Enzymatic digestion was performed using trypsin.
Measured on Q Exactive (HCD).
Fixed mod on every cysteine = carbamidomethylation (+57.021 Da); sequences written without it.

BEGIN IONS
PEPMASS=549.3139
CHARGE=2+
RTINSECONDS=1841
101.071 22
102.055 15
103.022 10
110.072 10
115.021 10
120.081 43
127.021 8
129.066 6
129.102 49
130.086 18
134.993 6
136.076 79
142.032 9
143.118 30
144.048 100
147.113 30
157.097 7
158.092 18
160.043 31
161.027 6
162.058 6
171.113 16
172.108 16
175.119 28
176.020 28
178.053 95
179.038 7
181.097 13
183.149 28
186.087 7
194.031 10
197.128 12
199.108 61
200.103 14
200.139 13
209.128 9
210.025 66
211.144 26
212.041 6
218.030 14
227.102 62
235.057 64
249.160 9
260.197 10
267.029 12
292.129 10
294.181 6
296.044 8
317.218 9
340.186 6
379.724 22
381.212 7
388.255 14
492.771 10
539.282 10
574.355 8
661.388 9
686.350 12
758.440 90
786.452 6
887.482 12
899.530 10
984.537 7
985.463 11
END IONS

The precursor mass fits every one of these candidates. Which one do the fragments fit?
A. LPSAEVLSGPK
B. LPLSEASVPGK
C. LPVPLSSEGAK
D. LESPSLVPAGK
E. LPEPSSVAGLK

E fits best.

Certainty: 0.99
What each peak is: 758.440 y8+, 129.102 y1-H2O+, 147.113 y1+, 183.149 a2+, 211.144 b2+, 379.724 y8++, 130.086 y1-NH3+, 102.055 immonium E, 388.255 y4+, 887.482 y9+, 492.771 y10++, 260.197 y2+, 317.218 y3+, 661.388 y7+, 574.355 y6+, 984.537 y10+, 340.186 b3+